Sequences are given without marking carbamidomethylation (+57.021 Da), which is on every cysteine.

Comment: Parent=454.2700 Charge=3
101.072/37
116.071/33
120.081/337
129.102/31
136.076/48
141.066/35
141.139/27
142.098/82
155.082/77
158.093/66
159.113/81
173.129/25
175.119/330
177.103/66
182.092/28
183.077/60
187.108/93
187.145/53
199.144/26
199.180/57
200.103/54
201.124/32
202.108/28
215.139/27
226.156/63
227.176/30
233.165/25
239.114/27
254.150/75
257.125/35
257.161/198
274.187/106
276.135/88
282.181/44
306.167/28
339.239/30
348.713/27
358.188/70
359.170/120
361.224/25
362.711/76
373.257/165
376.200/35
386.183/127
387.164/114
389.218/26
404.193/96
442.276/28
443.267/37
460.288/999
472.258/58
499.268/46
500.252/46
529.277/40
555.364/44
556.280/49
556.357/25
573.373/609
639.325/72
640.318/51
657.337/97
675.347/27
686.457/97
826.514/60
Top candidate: QAGFIGTLLSVVR (confident)
Modifications: none
Molecular formula: C62H105N17O17
Monoisotopic mass: 1359.7874 Da
Mass error: +0.5 ppm
Matched intensity: 77%
Bonds covered: 9 of 12
Protein: Mitochondrial ornithine transporter 2 (SLC25A2, Q9BXI2)
Species: Homo sapiens
Order not fixed by the main ion series: Q1-A2, I5-T7
Peak identities: 460.288 -> y4 | 573.373 -> y5 | 120.081 -> imm. F | 175.119 -> y1 | 257.161 -> y2-NH3 | 373.257 -> y3 | 386.183 -> b4-H2O | 387.164 -> b4-NH3 | 274.187 -> y2 | 657.337 -> b7-H2O | 686.457 -> y6 | 404.193 -> b4 | 187.108 -> int SV | 276.135 -> int AGF | 159.113 -> int SV-CO | 158.093 -> y1-NH3 | 183.077 -> b2-NH3 | 826.514 -> y8-H2O | 199.180 -> int LL-CO | 200.103 -> b2 | 187.145 -> int TL-CO | 500.252 -> b5-NH3 | 499.268 -> b5-H2O | 555.364 -> y5-H2O | 101.072 -> a1 | 376.200 -> a4 | 257.125 -> b3 | 201.124 -> int LS | 227.176 -> int LL | 182.092 -> b2-H2O | 442.276 -> y4-H2O | 239.114 -> b3-H2O | 215.139 -> int TL | 675.347 -> b7 | 389.218 -> int AGFI | 199.144 -> int VV | 173.129 -> int LS-CO

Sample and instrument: In terms of species, the sample is from Homo sapiens. Recorded for this sample: material: ejaculated spermatozoa. Proteins were digested with trypsin. The method of fragmentation was HCD.